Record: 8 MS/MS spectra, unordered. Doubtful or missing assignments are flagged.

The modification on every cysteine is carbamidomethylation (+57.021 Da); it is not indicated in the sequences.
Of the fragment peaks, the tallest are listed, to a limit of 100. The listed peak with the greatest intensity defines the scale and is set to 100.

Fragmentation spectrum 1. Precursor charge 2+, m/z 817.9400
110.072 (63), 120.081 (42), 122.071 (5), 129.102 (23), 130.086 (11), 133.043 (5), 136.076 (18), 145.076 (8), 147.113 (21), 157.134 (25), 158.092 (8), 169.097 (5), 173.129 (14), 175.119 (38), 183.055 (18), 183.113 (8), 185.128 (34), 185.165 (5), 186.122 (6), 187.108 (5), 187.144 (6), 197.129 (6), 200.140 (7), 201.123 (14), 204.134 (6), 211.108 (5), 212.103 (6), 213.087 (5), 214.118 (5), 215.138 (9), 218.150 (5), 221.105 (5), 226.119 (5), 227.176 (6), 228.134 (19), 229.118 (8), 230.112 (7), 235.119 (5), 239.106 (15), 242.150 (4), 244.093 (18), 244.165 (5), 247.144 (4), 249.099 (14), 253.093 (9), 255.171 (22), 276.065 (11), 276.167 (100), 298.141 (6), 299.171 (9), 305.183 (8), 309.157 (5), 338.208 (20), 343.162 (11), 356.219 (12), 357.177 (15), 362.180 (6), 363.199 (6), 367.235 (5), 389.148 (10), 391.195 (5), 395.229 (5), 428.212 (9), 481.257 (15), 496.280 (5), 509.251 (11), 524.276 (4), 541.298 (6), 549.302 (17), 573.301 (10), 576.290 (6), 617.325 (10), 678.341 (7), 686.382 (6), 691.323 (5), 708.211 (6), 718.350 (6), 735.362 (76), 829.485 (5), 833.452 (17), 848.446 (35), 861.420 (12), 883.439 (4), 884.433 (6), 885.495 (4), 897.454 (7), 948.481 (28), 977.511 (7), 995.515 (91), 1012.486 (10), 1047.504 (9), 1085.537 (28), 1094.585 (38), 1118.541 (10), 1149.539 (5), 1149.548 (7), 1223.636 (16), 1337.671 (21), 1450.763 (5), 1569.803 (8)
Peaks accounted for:
- immonium F, 120.081
- a2, 157.134
- y1-17, 158.092
- y1, 175.119
- b2, 185.128
- int(ALN), 299.171
- int(NEV), 343.162
- int(LNE), 357.177
- y3, 363.199
- b4-17, 395.229
- int(ALNE), 428.212
- b5-17, 524.276
- b5, 541.298
- y5, 549.302
- y6, 678.341
- y7, 735.362
- y8, 848.446
- y9-18, 977.511
- y9, 995.515
- y10, 1094.585
- y11, 1223.636
- y12, 1337.671
- y13, 1450.763
Assignment: LALNEVFIGESVTSR 0.99
Molecular formula: C72H119N19O24 | Monoisotopic mass: 1633.8675 Da | Cleavages seen: 11 of 14 | Specificity: one end was not made by the enzyme

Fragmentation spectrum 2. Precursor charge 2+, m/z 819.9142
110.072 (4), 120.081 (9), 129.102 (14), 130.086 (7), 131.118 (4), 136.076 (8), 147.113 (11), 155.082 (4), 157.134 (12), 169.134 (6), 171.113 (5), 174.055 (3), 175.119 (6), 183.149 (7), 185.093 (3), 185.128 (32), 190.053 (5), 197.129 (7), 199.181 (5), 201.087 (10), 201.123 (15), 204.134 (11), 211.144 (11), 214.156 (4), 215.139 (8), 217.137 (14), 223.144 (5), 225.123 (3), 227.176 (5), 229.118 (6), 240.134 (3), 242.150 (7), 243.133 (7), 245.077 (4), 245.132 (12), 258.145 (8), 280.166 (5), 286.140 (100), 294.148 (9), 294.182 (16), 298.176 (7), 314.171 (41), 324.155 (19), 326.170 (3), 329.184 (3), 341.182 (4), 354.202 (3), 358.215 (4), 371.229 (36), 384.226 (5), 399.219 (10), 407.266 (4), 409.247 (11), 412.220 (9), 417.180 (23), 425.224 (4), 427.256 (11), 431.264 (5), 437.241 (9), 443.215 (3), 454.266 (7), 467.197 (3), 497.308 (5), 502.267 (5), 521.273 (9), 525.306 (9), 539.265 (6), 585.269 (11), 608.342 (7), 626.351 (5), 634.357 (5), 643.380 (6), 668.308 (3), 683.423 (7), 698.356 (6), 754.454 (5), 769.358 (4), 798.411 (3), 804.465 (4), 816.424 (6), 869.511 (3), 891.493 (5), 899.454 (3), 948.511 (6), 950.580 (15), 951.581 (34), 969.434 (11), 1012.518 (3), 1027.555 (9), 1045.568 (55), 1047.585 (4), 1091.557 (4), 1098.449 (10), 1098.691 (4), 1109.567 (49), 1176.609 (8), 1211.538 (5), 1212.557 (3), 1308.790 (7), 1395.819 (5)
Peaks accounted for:
- y1-18, 129.102
- y1-17, 130.086
- y1, 147.113
- b2, 171.113
- a3, 258.145
- b3, 286.140
- y2, 294.148
- int(SGLL), 371.229
- int(PGSGL), 412.220
- int(GDIM), 417.180
- y3-17, 467.197
- y4-64, 521.273
- int(PGSGLL), 525.306
- y4, 585.269
- y5-64, 634.357
- y5, 698.356
- y7-64, 804.465
- y8-64, 891.493
- y9-64, 948.511
- y9, 1012.518
- y10-64, 1045.568
- y10-18, 1091.557
- y10, 1109.567
- y11-64, 1176.609
Assignment: LGDIMPGSGLLTW(+3.99)M(+15.99)K 0.90
Molecular formula: C72H119N17O22S2 | Monoisotopic mass: 1637.8157 Da | Cleavages seen: 8 of 14

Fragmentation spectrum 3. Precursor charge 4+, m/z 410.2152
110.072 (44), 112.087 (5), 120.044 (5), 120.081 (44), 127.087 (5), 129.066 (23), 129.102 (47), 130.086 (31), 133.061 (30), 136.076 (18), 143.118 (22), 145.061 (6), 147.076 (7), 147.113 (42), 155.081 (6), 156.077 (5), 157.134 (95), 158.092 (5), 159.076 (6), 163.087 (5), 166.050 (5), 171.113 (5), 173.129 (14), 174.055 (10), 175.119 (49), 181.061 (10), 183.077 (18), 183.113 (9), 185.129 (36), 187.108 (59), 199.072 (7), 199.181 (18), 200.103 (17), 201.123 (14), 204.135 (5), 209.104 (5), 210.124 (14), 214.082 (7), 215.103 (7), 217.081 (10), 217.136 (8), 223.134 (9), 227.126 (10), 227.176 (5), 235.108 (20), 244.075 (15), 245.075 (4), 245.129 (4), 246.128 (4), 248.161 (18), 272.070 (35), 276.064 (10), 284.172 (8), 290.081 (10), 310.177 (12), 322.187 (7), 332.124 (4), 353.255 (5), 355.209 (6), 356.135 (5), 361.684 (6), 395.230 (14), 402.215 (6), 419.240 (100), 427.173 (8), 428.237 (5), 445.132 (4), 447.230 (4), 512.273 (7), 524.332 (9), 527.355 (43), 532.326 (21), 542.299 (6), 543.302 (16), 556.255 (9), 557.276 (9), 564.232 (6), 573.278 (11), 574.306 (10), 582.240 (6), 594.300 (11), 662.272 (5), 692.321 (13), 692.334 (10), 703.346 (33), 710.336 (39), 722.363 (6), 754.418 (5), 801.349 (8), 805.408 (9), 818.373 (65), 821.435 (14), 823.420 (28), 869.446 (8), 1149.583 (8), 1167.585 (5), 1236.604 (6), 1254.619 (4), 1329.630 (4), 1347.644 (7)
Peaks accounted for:
- immonium H, 110.072
- y1-18, 129.102
- y1-17, 130.086
- y1, 147.113
- a2, 157.134
- b2, 185.129
- y2, 284.172
- y3, 355.209
- int(HW(+31.99)A), 427.173
- y8(2+), 512.273
- y4-17, 556.255
- int(HW(+31.99)AH), 564.232
- y4, 573.278
- y5, 710.336
- y6, 823.420
- y10-18, 1149.583
- y10, 1167.585
- y11-18, 1236.604
- y11, 1254.619
Assignment: AIAQSGSSLLHW(+31.99)AHK 0.90
Molecular formula: C72H112N22O22 | Monoisotopic mass: 1636.8322 Da | Cleavages seen: 10 of 14

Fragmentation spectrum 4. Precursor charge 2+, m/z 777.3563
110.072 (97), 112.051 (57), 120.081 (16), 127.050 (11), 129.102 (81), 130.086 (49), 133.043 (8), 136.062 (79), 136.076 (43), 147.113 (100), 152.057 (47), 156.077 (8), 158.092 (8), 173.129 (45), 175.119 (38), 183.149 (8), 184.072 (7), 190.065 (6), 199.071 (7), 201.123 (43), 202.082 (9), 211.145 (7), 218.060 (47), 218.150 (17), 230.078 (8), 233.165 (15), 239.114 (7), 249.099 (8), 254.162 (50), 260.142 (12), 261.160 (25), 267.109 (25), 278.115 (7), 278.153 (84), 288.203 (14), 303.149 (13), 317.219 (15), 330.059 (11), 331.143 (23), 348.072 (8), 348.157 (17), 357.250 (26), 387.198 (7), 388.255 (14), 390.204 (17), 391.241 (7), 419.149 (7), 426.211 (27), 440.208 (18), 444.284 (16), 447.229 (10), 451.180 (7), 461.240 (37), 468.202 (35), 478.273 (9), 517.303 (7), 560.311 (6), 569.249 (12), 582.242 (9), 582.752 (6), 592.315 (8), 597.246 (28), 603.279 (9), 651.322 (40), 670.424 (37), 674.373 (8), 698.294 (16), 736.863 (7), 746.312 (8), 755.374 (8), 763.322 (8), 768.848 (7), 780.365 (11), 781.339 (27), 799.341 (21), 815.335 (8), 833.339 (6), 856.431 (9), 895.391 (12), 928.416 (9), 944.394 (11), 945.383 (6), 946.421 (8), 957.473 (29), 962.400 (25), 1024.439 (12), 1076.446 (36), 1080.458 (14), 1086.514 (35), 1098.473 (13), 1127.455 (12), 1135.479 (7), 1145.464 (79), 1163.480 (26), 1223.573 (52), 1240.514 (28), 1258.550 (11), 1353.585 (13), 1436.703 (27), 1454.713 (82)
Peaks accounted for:
- y1-17, 158.092
- a2, 173.129
- y1, 175.119
- b2, 201.123
- y4, 426.211
- y6, 651.322
- parent-17(2+), 768.848
- y7, 780.365
- y8, 895.391
- y9, 1024.439
- y11, 1240.514
- y12, 1353.585
Assignment: TVLSEEDEPQPN(-17.03)GR 0.35

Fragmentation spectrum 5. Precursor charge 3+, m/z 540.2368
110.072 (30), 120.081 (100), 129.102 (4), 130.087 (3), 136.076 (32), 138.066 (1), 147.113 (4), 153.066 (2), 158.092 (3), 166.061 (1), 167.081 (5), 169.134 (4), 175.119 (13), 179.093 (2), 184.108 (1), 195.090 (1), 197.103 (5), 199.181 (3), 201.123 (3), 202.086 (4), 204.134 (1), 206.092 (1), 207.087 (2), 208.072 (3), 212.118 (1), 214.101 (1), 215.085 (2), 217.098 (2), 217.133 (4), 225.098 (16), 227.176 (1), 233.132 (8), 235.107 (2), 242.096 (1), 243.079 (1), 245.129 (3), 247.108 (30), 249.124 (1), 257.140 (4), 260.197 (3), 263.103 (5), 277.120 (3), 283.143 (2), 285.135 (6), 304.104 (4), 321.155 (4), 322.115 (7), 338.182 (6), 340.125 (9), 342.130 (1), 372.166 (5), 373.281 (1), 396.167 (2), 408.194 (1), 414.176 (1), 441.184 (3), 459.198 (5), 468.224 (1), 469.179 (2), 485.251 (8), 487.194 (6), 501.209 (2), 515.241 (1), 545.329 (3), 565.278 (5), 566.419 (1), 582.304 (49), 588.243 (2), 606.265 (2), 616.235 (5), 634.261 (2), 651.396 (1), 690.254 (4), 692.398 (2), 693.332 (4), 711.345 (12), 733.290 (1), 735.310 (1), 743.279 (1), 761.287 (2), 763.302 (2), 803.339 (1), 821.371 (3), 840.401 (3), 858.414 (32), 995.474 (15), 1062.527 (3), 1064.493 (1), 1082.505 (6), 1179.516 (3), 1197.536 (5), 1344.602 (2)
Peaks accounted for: nothing assigned
Assignment: unassigned

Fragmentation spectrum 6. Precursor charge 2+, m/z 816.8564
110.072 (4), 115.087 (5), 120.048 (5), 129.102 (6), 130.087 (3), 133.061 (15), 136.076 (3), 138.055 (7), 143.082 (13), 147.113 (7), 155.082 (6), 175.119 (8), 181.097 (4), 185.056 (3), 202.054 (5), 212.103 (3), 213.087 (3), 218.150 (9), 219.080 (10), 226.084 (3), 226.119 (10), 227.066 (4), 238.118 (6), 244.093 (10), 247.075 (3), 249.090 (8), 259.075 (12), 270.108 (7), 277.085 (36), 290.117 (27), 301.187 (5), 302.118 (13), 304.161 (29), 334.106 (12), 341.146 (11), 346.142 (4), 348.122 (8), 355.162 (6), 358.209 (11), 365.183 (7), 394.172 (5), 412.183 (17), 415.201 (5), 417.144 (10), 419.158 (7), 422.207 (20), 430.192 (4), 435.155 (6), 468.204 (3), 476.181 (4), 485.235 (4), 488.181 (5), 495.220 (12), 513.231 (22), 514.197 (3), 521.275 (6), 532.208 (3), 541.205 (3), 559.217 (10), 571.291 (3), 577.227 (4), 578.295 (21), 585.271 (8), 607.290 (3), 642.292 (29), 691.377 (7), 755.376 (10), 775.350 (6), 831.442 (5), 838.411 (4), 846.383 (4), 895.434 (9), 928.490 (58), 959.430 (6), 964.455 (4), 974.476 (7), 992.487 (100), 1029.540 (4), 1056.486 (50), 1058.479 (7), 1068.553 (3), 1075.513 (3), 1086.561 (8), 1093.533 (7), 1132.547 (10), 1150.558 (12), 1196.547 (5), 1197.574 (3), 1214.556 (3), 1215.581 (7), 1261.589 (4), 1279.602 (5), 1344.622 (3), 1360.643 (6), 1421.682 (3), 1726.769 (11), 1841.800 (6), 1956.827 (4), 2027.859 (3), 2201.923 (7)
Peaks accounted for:
- a2, 115.087
- y1-18, 129.102
- y1-17, 130.087
- immonium Y, 136.076
- b2, 143.082
- y1, 147.113
- y2, 218.150
- b3-64, 226.119
- b3, 290.117
- b4-64, 355.162
- b5-64, 412.183
- b4, 419.158
- b5, 476.181
- b6-64, 513.231
- b6-18, 559.217
- b6, 577.227
- y9, 959.430
- y10, 1056.486
- y12-18, 1196.547
- y12, 1214.556
Assignment: AAM(+15.99)EGTPGM(+31.99)IGYGMAK 0.45; else AAM(+15.99)EGTPGMIGYGM(+31.99)AK 0.40
The peaks do not settle the modification site.

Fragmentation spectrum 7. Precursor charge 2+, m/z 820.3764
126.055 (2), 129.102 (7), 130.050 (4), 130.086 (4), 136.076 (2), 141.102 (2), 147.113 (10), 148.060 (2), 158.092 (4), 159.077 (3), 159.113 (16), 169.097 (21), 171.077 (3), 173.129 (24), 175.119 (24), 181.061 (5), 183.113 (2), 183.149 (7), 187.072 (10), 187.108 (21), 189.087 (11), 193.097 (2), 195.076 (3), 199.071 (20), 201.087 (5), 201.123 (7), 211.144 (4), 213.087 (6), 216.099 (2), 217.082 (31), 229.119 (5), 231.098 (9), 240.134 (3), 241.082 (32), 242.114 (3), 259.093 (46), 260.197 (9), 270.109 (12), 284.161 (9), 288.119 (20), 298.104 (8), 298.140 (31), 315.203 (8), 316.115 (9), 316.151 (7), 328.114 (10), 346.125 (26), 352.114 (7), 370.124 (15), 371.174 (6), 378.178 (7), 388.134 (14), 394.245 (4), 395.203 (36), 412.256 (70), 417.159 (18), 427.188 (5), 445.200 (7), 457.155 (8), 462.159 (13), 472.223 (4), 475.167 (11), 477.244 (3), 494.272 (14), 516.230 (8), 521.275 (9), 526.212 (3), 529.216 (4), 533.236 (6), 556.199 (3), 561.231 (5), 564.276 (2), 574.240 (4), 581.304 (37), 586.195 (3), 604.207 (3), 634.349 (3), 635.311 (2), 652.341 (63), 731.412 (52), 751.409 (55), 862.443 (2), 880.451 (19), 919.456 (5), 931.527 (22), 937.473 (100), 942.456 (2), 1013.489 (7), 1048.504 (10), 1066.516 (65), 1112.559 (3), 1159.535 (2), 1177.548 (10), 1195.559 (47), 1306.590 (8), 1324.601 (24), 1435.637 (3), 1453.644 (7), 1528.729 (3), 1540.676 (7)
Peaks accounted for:
- immonium Y, 136.076
- y1-17, 158.092
- int(AS), 159.077
- a2, 159.113
- b2-18, 169.097
- y1, 175.119
- int(EG), 187.072
- b2, 187.108
- int(SE-28), 189.087
- int(SE-18), 199.071
- int(EV-28), 201.123
- int(SE), 217.082
- int(EV), 229.119
- int(EE-28), 231.098
- int(EE-18), 241.082
- int(EE), 259.093
- int(EEG-18), 298.104
- b3-18, 298.140
- int(EEG), 316.115
- b3, 316.151
- int(SEE-18), 328.114
- int(SEE), 346.125
- int(EEE-18), 370.124
- y3-17, 378.178
- int(EEE), 388.134
- y3, 395.203
- int(SEEE), 475.167
- y4-17, 477.244
- y4, 494.272
- y5-17, 564.276
- b5, 574.240
- y5, 581.304
- y6-17, 635.311
- y6, 652.341
- y7, 751.409
- y8-18, 862.443
- y8, 880.451
- y9-18, 919.456
- y9, 937.473
- y10-18, 1048.504
- y10, 1066.516
- y11-18, 1177.548
- y11, 1195.559
- y12-18, 1306.590
- y12, 1324.601
- y13-18, 1435.637
- y13, 1453.644
- y14, 1540.676
Assignment: VSEEEEGEVASVGYR 0.99
Molecular formula: C68H106N18O29 | Monoisotopic mass: 1638.7373 Da | Cleavages seen: 13 of 14 | Specificity: one end was not made by the enzyme

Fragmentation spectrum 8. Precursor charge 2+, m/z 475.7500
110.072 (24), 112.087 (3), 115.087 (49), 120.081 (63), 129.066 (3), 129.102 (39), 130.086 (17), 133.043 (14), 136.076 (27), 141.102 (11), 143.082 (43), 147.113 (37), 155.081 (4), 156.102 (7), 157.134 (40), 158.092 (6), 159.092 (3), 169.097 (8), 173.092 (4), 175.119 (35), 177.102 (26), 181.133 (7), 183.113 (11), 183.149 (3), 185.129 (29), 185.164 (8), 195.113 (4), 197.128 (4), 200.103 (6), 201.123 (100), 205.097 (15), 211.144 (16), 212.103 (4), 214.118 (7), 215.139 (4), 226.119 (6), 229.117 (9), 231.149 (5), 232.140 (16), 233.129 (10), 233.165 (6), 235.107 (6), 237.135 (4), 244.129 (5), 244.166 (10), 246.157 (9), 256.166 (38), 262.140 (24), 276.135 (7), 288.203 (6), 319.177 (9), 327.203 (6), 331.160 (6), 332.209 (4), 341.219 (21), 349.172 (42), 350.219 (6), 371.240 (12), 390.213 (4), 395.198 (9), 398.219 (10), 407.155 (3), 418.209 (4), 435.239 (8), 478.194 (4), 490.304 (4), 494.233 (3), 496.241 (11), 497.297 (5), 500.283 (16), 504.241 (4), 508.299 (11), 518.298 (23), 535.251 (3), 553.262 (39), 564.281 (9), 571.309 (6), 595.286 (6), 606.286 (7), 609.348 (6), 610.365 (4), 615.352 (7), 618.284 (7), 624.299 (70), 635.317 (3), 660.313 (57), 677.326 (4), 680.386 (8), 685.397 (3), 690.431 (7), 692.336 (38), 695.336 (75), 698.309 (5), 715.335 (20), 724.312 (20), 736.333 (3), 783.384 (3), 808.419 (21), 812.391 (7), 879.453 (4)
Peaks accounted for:
- a2, 115.087
- immonium F, 120.081
- y1-18, 129.102
- y1-17, 130.086
- b2, 143.082
- y1, 147.113
- int(AAG), 200.103
- y2-18, 244.129
- b3, 256.166
- y2, 262.140
- int(AGF), 276.135
- b4, 327.203
- y3-18, 331.160
- y3, 349.172
- int(GFSD), 407.155
- y4, 496.241
- y5-18, 535.251
- y5, 553.262
- y6-18, 606.286
- y6, 624.299
- y7-18, 677.326
- y7, 695.336
- y8, 808.419
- y9, 879.453
Assignment: AALAAGFSDK 0.99
Molecular formula: C42H67N11O14 | Monoisotopic mass: 949.4869 Da | Cleavages seen: 9 of 9 | Specificity: one end was not made by the enzyme

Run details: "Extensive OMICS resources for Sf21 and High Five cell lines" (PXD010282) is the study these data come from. Species listed for the study: Spodoptera frugiperda and Trichoplusia ni. Peptides were generated by digestion with trypsin. Charge deconvolution was applied to those fragments whose charge was readable.